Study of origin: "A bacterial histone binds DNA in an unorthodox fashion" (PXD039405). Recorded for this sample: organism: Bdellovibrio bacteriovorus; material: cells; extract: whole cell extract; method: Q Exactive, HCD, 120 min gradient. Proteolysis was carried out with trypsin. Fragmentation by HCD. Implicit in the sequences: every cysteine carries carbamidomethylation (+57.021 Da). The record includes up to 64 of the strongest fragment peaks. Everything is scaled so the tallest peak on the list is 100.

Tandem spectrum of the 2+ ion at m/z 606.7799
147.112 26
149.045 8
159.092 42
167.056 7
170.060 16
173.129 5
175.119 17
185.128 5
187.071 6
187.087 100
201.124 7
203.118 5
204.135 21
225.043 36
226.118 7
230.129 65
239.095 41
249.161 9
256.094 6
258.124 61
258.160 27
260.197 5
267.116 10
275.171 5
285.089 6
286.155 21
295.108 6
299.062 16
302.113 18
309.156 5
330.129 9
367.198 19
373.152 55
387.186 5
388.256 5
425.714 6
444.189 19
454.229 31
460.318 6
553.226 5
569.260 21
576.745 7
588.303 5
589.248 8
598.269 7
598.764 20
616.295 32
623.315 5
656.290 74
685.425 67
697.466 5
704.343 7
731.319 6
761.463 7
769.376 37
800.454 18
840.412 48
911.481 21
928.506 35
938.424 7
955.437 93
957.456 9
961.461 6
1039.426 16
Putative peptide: AWDAISDSYGK (confidence 99%)
Modified residues: none; Elemental formula: C54H77N13O19; Theoretical neutral mass: 1211.5459 Da; Precursor error: -0.5 ppm; Matched intensity: 50%; Bond coverage: 9 of 10; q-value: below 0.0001; Protein: Coiled coil domain-containing protein (B9G79_02025, A0A1Z3N4M6); Protein positions: 119-129
Explained peaks:
- 147.112: y1
- 159.092: immonium W
- 173.129: internal IS-CO
- 185.128: internal AI
- 187.071: internal DA
- 201.124: internal IS
- 204.135: y2
- 230.129: a2
- 258.124: b2
- 302.113: internal WD
- 367.198: y3
- 373.152: b3
- 387.186: internal DAIS
- 444.189: b4
- 454.229: y4
- 569.260: y5
- 598.269: parent-NH3^2
- 656.290: y6
- 769.376: y7
- 840.412: y8
- 955.437: y9